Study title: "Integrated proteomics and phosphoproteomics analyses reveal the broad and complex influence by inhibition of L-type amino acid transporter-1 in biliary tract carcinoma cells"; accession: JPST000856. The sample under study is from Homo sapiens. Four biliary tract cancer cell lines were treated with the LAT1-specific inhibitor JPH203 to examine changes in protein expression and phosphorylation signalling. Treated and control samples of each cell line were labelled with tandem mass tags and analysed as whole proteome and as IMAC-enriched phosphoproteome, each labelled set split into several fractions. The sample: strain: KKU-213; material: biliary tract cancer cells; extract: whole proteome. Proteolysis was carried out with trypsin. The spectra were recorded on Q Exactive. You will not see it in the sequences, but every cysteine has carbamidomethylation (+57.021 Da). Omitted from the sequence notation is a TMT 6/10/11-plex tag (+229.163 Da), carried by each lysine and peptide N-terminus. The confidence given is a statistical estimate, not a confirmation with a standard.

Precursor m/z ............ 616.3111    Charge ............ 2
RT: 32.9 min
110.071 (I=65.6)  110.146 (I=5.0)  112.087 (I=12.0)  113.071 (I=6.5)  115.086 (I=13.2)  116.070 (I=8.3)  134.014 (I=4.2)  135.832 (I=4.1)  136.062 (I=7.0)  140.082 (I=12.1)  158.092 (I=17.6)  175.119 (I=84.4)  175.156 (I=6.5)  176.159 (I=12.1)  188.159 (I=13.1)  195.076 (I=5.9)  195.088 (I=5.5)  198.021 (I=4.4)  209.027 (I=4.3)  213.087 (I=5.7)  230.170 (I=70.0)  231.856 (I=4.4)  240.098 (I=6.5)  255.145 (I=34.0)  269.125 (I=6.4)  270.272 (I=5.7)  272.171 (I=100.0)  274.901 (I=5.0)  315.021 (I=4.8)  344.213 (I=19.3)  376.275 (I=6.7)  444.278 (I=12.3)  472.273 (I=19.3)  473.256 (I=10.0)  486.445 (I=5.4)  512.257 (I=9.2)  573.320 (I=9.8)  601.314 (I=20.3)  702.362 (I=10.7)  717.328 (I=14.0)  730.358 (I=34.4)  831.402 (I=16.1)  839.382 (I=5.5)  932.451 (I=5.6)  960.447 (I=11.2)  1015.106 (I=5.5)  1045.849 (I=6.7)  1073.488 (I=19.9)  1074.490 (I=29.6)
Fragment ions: 112.09 R-NH3 immonium | 158.09 y1-NH3 | 175.12 y1 | 230.17 intact tag | 255.15 y2-NH3 | 272.17 y2 | 344.21 b1 | 444.28 a2 | 472.27 b2 | 573.32 a3 | 601.31 b3 | 702.36 a4 | 730.36 b4 | 831.40 b5 | 932.45 a6 | 960.45 b6
Best hit: NQEETEPR
Confidence in the match: 0.99
Other possibilities: -
Mods: only the fixed ones; Molecular formula: C47[13C]4H83N14[15N]O20; Precursor error: +2.7 ppm; Bond coverage: 7 of 7; Source protein: Spatacsin (SPG11, Q96JI7); Protein positions: 1814-1821; Measured neutral mass: 1230.608 Da